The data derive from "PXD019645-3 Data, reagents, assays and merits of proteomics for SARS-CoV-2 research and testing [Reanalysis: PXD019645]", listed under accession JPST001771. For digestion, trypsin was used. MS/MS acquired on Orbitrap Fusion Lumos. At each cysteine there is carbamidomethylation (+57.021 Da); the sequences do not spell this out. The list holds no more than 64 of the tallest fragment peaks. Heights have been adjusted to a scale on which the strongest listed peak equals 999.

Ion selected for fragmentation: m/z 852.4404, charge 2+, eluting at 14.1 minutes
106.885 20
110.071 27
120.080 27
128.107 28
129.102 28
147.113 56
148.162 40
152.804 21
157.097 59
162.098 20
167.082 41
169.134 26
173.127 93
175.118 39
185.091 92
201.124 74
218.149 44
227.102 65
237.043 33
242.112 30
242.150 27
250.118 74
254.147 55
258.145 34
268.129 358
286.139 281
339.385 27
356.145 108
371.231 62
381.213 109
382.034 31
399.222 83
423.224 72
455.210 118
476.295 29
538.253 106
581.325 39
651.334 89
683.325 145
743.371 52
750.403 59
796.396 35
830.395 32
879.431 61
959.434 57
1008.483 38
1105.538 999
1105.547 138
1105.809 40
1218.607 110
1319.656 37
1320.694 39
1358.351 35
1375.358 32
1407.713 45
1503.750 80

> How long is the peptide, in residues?
The peptide is 15 residues long.

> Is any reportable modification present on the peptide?
Modifications to report: none.

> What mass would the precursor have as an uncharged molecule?
That works out to 1702.866 Da: (m/z − 1.00728) × 2.

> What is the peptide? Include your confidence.
VTPSTLPEEVLDFEK
Probability: 0.99

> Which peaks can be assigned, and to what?
imm. F at 120.080, y1-H2O at 129.102, y1 at 147.113, PS-CO internal at 157.097, PS-H2O internal at 167.082, a2 at 173.127, PS internal at 185.091, b2 at 201.124, PE internal at 227.102, y2-H2O at 258.145, TPS-H2O internal at 268.129, TPS internal at 286.139, PEE internal at 356.145, PSTL internal at 399.222, y3 at 423.224, PEEV internal at 455.210, y4 at 538.253, b6-H2O at 581.325, y5 at 651.334, PEEVLD internal at 683.325, y13-H2O²⁺ at 743.371, y6 at 750.403, y7 at 879.431, y8 at 1008.483, y9 at 1105.538, y10 at 1218.607, y11 at 1319.656, y13 at 1503.750

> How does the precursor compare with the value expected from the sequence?
The theoretical m/z is 852.4405, which gives an error of -0.2 ppm.